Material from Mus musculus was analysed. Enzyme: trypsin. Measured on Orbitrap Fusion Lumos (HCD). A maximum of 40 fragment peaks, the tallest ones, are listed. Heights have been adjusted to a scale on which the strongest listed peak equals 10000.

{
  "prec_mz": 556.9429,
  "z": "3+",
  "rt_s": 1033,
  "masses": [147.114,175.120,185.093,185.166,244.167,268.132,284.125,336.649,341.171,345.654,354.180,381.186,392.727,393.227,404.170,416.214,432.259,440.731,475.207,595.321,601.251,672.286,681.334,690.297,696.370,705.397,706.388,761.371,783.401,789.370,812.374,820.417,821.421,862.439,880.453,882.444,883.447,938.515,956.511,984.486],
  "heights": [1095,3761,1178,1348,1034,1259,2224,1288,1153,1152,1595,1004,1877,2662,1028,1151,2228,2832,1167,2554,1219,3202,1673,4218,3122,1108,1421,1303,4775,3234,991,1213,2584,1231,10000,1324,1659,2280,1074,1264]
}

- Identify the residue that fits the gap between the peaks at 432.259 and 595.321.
  Delta = 163.062; match: tyrosine (Y) (residue mass 163.063).

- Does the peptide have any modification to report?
  The answer is no.

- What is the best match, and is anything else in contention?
    EHHAGSAVPSTYAVSR - confident, 99%

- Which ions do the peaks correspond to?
  m/z 880.453: y8
m/z 783.401: y7
m/z 690.297: b7
m/z 175.120: y1
m/z 789.370: b8
m/z 672.286: b7-H2O
m/z 696.370: y6
m/z 440.731: y8++
m/z 595.321: y5
m/z 432.259: y4
m/z 761.371: a8
m/z 336.649: b7-H2O++
m/z 862.439: y8-H2O
m/z 601.251: b6-H2O
m/z 185.093: int PS
m/z 475.207: b4
m/z 345.654: b7++
m/z 404.170: b3

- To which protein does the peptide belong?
  F-box only protein 41 (Fbxo41, Q6NS60), residues 377 to 392.

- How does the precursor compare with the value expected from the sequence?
  Using the theoretical m/z of 556.9411, one obtains an error of +3.2 ppm.